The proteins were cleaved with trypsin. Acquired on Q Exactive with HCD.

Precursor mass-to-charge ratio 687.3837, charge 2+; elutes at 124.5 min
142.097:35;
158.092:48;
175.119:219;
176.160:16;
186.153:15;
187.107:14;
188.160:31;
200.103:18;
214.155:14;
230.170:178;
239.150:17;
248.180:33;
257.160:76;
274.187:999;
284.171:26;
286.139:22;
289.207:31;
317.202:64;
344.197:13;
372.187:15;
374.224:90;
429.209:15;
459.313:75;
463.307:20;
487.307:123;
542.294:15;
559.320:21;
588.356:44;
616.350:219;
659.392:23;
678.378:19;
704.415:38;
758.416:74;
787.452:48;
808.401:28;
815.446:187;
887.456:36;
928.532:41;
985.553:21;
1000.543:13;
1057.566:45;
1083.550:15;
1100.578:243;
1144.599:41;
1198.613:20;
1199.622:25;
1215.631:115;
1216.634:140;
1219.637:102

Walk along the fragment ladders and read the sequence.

The precursor at m/z 687.3837 with charge 2+ has a neutral mass of 1372.753 Da.

y ions, from the C-terminus, starting at water plus a proton (19.018):
y1 175.119: +156.101 = R
y2 274.187: +99.068 = V
y ion 559.320: +285.133 = maybe E + R, or V + W; order not shown
y ion 758.416: +199.096 = maybe A + Q; order not shown
y ion 887.456: +129.040 = E
y ion 1000.543: +113.087 = L/I
y ion 1057.566: +57.023 = G
Last y ion to whole peptide (MH+): 316.19 = S with the terminal +229.16

b series, reading in from the N-terminus, initial value a proton (1.007):
b1 317.202: +316.195 = S with the terminal +229.16
b2 374.224: +57.022 = G
b3 487.307: +113.083 = L/I
b4 616.350: +129.043 = E
b6 815.446: +199.096 = maybe A + Q; order not shown
b7 928.532: +113.086 = L/I
b8 985.553: +57.021 = G
b9 1100.578: +115.025 = D
The gap from the last b ion to the whole peptide (MH+, less water) is 255.17, which corresponds to maybe R + V; order not shown

So far the sequence reads [+229.1629]-SGLE<199.096>LGDVR, with masses in place of the unread parts. L = Leu or Ile.

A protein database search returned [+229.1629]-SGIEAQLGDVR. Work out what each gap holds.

AQ accounts for the 199.096 gap (calc. 199.096).
Whole peptide: calculated 1372.751 Da, measured 1372.753.

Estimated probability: 0.99
Fragment assignments: y1-NH3 158.09, y1 175.12, AQ internal 200.10, tag ion 230.17, y2-NH3 257.16, y2 274.19, LGD internal 286.14, a1 289.21, b1 317.20, y6 2+ 344.20, y3-NH3 372.19, b2 374.22, y4-NH3 429.21, a3 459.31, b3 487.31, y5-NH3 542.29, y5 559.32, a4 588.36, b4 616.35, precursor-H2O 2+ 678.38, y7 758.42, a6 787.45, b6 815.45, y8 887.46, b7 928.53, b8 985.55, y9 1000.54, y10 1057.57, b9-NH3 1083.55, b9 1100.58